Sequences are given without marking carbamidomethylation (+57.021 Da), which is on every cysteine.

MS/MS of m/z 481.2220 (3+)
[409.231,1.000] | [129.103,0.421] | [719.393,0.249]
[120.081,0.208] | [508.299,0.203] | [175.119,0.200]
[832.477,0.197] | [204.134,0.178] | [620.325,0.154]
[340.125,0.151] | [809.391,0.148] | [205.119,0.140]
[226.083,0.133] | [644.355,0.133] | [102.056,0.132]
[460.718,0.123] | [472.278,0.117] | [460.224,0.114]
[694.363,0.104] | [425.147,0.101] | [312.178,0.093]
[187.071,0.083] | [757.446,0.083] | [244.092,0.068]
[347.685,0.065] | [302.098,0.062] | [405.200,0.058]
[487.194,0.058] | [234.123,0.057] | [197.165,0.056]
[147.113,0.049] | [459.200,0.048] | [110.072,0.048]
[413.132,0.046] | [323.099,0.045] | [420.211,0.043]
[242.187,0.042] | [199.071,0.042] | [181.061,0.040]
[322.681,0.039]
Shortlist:
#1 ENNFQDGEVPHR [confident]
Modified residues: none | Share of listed intensity explained: 60% | Cleavages seen: 7 of 11 | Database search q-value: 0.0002 | From protein: m7GpppN-mRNA hydrolase (DCP2, P53550) | Neutral mass: 1440.644 Da | Residues the ladder does not order: E1-N2, N3-Q5, G7-E8
Assignments: 409.231 = y3, 120.081 = immonium F, 508.299 = y4, 175.119 = y1, 340.125 = b3-18, 809.391 = y7, 205.119 = y3^2, 226.083 = b2-18, 102.056 = a1, 460.718 = y8-17^2, 460.224 = y8-18^2, 694.363 = y6, 312.178 = y2, 187.071 = int(GE), 244.092 = b2, 347.685 = y6^2, 302.098 = int(DGE), 405.200 = y7^2, 487.194 = b4-18, 110.072 = immonium H

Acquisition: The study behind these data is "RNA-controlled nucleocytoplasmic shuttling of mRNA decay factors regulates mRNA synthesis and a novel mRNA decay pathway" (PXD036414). In terms of species, the sample is from Saccharomyces cerevisiae. Experimental condition: treatment: anti-FLAG pull-down (bait Xrn1-FLAG); extract: SDS-PAGE in-gel tryptic digest. Peptides were produced with trypsin as the protease. MS2 spectra: HCD, acquired on Q Exactive.